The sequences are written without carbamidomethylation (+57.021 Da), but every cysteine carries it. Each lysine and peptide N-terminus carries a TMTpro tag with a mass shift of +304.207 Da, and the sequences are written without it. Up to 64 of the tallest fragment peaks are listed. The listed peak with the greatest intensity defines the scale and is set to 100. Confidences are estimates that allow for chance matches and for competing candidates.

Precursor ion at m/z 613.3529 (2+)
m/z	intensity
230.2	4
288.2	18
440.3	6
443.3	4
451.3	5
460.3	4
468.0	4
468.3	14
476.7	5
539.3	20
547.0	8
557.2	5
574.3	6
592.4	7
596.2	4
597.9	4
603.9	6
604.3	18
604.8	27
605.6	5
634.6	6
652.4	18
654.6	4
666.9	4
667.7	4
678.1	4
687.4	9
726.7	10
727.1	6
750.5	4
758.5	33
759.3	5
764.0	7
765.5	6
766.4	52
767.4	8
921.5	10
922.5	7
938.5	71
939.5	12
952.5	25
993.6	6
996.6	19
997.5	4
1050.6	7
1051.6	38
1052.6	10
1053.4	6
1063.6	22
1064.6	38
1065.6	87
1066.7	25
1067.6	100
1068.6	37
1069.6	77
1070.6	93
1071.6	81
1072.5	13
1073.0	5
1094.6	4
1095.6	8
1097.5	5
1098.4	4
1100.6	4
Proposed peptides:
1. YALNVWR 80%
2. YALNWVR 15%
Ions assigned (best match): a1 at 440.3; y3-NH3 at 443.3; y3 at 460.3; b1 at 468.3; b2 at 539.3; y4-NH3 at 557.2; y4 at 574.3; parent-H2O²⁺ at 604.3; b3 at 652.4; y5 at 687.4; y6 at 758.5; y6 iso1 at 759.3; b4 at 766.4; b4 iso1 at 767.4; b6 at 1051.6; b6 iso1 at 1052.6

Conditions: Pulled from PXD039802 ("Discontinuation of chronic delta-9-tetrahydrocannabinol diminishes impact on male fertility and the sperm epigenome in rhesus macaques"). The specimen is from Macaca mulatta. Conditions of this sample: run type: fraction series; material: seminal fluid; mixed conditions: pre-THC, moderate THC, heavy THC and post-discontinuation samples plus pooled reference. Protein cleavage by trypsin. Spectrometer: Orbitrap Fusion. Fragment tolerance: 0.5 m/z.